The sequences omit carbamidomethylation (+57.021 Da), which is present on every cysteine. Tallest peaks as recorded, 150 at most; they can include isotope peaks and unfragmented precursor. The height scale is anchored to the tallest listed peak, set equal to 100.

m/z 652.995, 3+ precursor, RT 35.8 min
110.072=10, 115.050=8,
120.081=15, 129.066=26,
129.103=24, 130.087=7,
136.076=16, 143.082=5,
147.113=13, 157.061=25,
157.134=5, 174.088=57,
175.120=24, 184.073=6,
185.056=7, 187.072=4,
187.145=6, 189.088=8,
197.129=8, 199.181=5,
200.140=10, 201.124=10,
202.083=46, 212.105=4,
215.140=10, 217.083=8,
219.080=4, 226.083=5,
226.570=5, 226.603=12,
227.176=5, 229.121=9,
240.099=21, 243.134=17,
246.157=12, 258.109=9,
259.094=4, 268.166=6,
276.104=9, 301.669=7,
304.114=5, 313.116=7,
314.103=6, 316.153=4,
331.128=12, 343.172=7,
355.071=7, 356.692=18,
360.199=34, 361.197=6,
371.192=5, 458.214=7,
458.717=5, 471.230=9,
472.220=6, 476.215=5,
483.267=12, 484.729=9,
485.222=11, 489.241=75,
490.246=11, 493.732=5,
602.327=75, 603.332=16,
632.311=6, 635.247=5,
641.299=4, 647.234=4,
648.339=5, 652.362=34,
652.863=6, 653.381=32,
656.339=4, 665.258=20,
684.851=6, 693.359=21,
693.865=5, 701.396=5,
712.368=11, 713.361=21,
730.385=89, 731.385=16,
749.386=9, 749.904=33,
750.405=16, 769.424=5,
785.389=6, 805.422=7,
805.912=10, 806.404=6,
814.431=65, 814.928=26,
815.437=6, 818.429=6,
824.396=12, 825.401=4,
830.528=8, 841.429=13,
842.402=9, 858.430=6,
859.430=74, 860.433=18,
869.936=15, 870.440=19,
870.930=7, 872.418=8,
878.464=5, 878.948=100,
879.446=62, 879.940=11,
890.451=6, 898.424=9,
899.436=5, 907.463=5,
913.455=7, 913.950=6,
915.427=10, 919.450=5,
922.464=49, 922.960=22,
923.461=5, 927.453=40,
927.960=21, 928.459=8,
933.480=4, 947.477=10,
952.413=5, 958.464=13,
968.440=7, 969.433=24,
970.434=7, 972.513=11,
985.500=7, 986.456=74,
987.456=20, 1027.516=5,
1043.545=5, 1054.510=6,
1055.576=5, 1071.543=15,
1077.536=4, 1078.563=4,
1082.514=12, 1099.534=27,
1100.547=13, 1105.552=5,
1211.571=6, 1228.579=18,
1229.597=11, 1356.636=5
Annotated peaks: y1+ +R = 175.120, y2+ +A = 246.157, y3+ +N = 360.199, y4+ +E = 489.241, y5+ +L = 602.327, y5++ = 301.669, y6+ +Q = 730.385, y15++ = 878.464, b2+ +NS = 202.083, b3+ +E = 331.128, b8+ = 915.427, b8++ = 458.214, b9+ +A = 986.456, b9++ = 493.732, b10+ +I = 1099.534, y3-NH3+ = 343.172, y4-H2O+ = 471.230, y4-NH3+ = 472.220, y6-H2O+ = 712.368, y6-NH3+ = 713.361, y6-H2O++ = 356.692, y7-NH3+ = 841.429, y14-NH3++ = 805.422, y15-NH3++ = 869.936, y16-NH3++ = 913.455, b2-H2O+ = 184.073, b2-NH3+ = 185.056, b3-H2O+ = 313.116, b3-NH3+ = 314.103, b9-H2O+ = 968.440, b9-NH3+ = 969.433, b9-H2O++ = 484.729, b9-NH3++ = 485.222, b10-NH3+ = 1082.514, a2+ = 174.088, a9+ = 958.464, a10+ = 1071.543, int GA = 129.066, int EG = 187.072, int SE-CO = 189.088, int EL-CO = 215.140, int SE = 217.083, int EGA-H2O = 240.099, int EL = 243.134, int EGA = 258.109, int EE = 259.094, int QLE = 371.192, b8++ iso1 = 458.717, y4+ iso1 = 490.246, y5+ iso1 = 603.332, y6+ iso1 = 731.385, y15-NH3++ iso1 = 870.440, y16-NH3++ iso1 = 913.950, b9-NH3+ iso1 = 970.434, b9+ iso1 = 987.456, b10+ iso1 = 1100.547
Matches:
#1 NSEELREGAIQQLENAR (very high, 99%)
Elemental formula: C79H133N27O31
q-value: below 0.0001

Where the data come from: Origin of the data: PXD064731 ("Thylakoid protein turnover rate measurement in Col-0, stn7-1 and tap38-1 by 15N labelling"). The sample under study is from Arabidopsis thaliana. Recorded for this sample: strain: Col-0; genotype: wild type; treatment: 15N metabolic labelling. Cleavage enzyme: trypsin. Instrument used: Orbitrap Exploris 240. Fragmentation used: HCD.